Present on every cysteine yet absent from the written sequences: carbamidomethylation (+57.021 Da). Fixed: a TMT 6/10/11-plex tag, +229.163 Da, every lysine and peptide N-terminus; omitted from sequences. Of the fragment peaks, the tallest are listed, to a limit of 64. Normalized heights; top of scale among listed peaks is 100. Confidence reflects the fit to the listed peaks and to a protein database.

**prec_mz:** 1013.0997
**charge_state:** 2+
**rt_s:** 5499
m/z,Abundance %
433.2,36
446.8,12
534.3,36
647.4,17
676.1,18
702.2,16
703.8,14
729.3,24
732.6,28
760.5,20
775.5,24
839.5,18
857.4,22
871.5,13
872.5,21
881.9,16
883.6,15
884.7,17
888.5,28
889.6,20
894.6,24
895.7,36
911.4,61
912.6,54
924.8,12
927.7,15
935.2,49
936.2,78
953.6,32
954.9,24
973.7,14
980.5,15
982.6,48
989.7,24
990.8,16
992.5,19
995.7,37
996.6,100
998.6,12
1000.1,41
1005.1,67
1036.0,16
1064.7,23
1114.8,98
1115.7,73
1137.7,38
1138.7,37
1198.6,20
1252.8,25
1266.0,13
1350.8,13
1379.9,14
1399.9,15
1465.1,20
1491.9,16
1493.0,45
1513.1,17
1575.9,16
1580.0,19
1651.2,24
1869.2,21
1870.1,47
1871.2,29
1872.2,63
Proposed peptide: RQLFHPEQLITGK (80%); RQIFHPEQLITGK (15%)
Leucine and isoleucine cannot be told apart here.
Observed mass: 2024.185 Da
Peak labels, taking the likeliest candidate: y_8 at 1114.8, y_8 iso1 at 1115.7, prec-NH3(2+) at 1005.1, b_5 at 911.4, b_7 at 1137.7, y_3 at 534.3, y_2 at 433.2, y_6 at 888.5, b_5-NH3 at 894.6, y_5 at 760.5, y_6 iso1 at 889.6, y_4 at 647.4, b_11-NH3 at 1575.9, b_10 at 1491.9, a_5 at 883.6, a_6 at 980.5, y_6-NH3 at 871.5

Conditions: The sample analysed here came from Homo sapiens. The digestion used trypsin. Instrument: Orbitrap Fusion; fragmentation: CID. Fragment tolerance: 0.5 m/z.